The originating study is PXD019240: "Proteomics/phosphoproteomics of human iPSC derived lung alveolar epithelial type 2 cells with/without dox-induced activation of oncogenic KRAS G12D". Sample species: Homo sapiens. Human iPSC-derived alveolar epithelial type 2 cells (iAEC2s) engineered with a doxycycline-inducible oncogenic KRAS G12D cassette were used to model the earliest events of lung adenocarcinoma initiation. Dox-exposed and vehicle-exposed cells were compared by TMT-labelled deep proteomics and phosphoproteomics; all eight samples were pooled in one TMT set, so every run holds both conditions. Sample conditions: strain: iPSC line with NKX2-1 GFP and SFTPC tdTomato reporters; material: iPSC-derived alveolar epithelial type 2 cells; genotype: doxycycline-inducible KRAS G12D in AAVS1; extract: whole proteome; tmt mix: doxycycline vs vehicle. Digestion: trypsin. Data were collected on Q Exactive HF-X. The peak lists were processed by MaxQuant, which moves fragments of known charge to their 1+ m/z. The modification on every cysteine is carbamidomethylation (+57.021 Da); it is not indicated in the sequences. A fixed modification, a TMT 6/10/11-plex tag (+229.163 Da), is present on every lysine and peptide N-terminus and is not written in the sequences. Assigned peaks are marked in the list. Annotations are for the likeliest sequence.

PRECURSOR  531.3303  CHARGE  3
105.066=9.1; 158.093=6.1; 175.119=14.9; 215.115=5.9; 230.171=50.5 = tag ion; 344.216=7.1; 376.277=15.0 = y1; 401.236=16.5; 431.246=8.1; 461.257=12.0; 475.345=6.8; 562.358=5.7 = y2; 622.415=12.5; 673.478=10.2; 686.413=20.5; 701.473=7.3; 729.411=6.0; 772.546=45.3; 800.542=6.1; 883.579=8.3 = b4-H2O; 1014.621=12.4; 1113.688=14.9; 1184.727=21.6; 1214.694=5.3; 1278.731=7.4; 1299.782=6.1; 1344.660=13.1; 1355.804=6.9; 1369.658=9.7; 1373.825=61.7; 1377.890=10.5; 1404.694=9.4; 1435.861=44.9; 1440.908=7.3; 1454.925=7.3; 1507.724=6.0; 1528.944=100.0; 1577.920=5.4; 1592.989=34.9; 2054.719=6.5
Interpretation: SLNKEWK (0.90)
Mods: only the fixed ones
Calculated mass: 1590.9702 Da
Cleavages seen: 2 of 6
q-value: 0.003
Residues the ladder does not order: S1-E5